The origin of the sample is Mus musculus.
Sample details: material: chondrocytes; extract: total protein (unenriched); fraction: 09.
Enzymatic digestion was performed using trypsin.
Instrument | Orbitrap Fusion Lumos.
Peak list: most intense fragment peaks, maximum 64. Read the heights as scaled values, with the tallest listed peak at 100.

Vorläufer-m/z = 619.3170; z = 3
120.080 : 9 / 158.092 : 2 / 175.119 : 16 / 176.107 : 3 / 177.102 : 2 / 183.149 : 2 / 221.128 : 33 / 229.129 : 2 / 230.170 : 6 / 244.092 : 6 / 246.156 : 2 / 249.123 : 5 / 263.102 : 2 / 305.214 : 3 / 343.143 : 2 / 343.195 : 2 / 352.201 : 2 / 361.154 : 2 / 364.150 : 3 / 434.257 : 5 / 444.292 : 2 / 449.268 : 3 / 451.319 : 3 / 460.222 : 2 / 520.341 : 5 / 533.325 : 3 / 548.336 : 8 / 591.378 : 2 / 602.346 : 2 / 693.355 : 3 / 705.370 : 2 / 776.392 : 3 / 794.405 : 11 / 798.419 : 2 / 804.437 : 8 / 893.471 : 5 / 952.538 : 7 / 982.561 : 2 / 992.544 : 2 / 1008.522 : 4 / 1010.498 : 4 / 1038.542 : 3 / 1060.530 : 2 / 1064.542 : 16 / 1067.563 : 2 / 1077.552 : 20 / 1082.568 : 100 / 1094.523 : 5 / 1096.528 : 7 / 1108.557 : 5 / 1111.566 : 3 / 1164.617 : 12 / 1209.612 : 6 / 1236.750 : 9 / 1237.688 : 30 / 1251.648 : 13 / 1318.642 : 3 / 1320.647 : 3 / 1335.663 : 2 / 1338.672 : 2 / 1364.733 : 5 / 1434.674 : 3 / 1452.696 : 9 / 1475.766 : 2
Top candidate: TFDQLSPDESK[+304.2071]ER, probability 99%
Modifications: a TMTpro tag on K11 | Matched intensity: 25% | Backbone bonds with an ion: 8 of 12 | Protein: Reticulocalbin-1 (Rcn1, Q05186) | Residues: 65-77 | Stretches of unproven order: T1-F2, E9-E12
Fragment ions: F immonium at 120.080 | y1-NH3 at 158.092 | y1 at 175.119 | a2 at 221.128 | b2 at 249.123 | whole tag at 305.214 | b3 at 364.150 | y5 at 952.538 | y6 at 1067.563 | y7 at 1164.617 | y8 at 1251.648 | y9 at 1364.733 | y10-NH3 at 1475.766